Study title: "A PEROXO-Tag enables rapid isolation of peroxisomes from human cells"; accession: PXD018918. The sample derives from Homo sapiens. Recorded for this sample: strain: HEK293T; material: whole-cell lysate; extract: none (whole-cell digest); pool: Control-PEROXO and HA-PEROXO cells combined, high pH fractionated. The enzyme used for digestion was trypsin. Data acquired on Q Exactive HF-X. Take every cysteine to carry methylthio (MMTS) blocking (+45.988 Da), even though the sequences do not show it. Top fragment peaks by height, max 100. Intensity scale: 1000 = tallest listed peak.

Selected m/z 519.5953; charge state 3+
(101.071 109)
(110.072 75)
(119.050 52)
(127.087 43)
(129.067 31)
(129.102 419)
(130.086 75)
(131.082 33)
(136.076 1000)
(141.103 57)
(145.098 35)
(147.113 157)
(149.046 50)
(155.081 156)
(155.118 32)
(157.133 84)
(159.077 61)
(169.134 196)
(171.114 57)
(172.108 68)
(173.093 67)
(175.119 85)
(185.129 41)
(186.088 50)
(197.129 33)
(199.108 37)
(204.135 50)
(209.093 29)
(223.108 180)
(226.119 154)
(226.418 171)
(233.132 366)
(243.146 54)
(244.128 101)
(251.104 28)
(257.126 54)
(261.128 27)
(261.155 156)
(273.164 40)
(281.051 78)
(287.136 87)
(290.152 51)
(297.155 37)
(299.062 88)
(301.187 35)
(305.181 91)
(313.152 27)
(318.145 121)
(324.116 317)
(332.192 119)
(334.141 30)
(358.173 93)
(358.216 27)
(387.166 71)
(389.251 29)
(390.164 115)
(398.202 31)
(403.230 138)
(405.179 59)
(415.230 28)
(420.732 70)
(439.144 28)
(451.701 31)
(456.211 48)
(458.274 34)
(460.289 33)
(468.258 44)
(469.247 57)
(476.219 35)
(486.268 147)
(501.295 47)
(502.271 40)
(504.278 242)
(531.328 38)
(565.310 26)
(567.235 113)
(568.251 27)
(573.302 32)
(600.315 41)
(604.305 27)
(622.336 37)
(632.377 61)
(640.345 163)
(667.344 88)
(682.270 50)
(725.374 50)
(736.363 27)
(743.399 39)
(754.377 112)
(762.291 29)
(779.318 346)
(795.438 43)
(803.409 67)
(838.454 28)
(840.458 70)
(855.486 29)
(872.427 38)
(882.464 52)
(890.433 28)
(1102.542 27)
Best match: KTGQAPGYSYTAANK
Confidence: 99%
Modifications: none | Elemental formula: C68H105N19O23 | Mass error: +0.6 ppm | Share of listed intensity explained: 47% | Bond coverage: 10 of 14 | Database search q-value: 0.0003 | Source protein: Cytochrome c (CYCS, P99999) | Measured neutral mass: 1555.764 Da
Peaks accounted for: 147.113 y1, 261.155 y2, 131.082 y2^2, 332.192 y3, 403.230 y4, 504.278 y5, 667.344 y6, 754.377 y7, 415.230 b4, 486.268 b5, 640.345 b7, 803.409 b8, 890.433 b9, 129.102 y1-H2O, 130.086 y1-NH3, 243.146 y2-H2O, 244.128 y2-NH3, 736.363 y7-H2O, 398.202 b4-NH3, 468.258 b5-H2O, 469.247 b5-NH3, 565.310 b6-H2O, 622.336 b7-H2O, 872.427 b9-H2O, 458.274 a5, 226.119 int APG, 257.126 int GQA, 287.136 int TGQ, 297.155 int QAP, 318.145 int PGY, 358.173 int TGQA, 405.179 int PGYS, 101.071 imm(Q), 136.076 imm(Y)